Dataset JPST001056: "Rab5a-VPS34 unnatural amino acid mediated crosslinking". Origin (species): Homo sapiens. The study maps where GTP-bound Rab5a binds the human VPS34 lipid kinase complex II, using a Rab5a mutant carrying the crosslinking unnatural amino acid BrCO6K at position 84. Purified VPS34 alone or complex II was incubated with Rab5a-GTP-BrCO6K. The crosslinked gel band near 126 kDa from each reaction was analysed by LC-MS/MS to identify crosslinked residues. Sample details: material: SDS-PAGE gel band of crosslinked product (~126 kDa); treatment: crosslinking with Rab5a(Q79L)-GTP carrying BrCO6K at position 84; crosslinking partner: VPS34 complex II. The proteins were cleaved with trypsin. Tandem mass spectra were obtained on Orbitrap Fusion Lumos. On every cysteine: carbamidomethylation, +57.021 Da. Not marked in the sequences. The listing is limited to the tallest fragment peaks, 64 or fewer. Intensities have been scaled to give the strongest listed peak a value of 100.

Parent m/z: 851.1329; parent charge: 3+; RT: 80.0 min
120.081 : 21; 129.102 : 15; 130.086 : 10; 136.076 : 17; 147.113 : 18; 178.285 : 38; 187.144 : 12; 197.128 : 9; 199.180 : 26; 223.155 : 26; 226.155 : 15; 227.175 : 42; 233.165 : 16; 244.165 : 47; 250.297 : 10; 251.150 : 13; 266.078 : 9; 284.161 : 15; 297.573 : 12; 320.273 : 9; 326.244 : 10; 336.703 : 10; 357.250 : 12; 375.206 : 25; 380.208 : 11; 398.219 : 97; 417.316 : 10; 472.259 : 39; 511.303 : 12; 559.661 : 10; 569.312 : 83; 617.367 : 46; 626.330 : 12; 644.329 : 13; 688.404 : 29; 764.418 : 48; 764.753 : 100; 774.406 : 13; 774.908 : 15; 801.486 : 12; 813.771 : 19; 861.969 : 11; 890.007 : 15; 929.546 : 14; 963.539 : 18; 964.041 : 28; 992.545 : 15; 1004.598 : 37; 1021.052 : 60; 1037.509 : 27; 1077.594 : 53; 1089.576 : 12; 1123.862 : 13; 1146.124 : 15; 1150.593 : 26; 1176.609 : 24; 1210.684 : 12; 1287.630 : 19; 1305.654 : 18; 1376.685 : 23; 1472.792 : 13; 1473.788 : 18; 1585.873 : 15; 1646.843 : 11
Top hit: LFHIDFGYILGRDPKPLPPPMK
Confidence: 0.90
PTMs: none
Chemical formula: C123H187N29O28S
Calculated mass: 2550.3821 Da
Mass error: -2.1 ppm
Backbone bonds with an ion: 10 of 21
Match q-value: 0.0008
From protein: Phosphatidylinositol 3-kinase catalytic subunit type 3 (PIK3C3, Q8NEB9)
Species: Homo sapiens
Measured neutral mass: 2550.377 Da
Order taken from the database: L1-F2, G7-D13, P14-L17, P20-M21
Assigned peaks:
| m/z | ion |
|---|---|
| 120.08 | F immonium |
| 129.10 | y1-18 |
| 130.09 | y1-17 |
| 136.08 | Y immonium |
| 147.11 | y1 |
| 233.17 | a2 |
| 375.21 | y3 |
| 380.21 | b3-18 |
| 398.22 | b3 |
| 472.26 | y4 |
| 511.30 | b4 |
| 569.31 | y5 |
| 626.33 | b5 |
| 764.42 | y20^3 |
| 764.75 | y20^3 M+1 |
| 774.41 | b13^2 |
| 774.91 | b13^2 M+1 |
| 890.01 | y16^2 |
| 963.54 | y17^2 |
| 964.04 | y17^2 M+1 |
| 1004.60 | y9 |
| 1021.05 | y18^2 |
| 1077.59 | y19^2 |
| 1146.12 | y20^2 |